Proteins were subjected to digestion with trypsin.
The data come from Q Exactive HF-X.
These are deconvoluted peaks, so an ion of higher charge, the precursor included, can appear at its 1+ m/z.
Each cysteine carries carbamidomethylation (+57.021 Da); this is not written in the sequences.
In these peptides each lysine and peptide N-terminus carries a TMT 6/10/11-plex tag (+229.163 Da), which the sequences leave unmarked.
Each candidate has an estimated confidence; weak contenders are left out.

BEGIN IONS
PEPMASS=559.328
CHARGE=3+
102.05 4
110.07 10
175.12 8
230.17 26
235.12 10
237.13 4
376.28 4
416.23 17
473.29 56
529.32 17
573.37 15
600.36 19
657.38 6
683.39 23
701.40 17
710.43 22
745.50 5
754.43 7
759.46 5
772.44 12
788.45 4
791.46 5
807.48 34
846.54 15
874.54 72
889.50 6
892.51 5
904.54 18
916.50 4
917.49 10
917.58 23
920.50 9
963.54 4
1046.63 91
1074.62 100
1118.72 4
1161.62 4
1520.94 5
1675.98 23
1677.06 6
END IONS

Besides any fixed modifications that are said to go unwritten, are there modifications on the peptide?
None.

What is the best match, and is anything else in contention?
ADLATAPPHVTVVR [99%]

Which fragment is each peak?
mz,ion
110.07,immonium H
175.12,y1
230.17,intact tag
416.23,b2
529.32,b3
573.37,y5
600.36,b4
683.39,b5-H2O
701.40,b5
710.43,y6
754.43,b6-H2O
772.44,b6
807.48,y7
904.54,y8
1675.98,p

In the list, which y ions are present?
y1, y5, y6, y7 and y8.

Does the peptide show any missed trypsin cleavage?
No missed cleavages.

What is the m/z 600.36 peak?
m/z 600.36 is identified as b4, representing the first 4 residues (ADLA), charge 1+.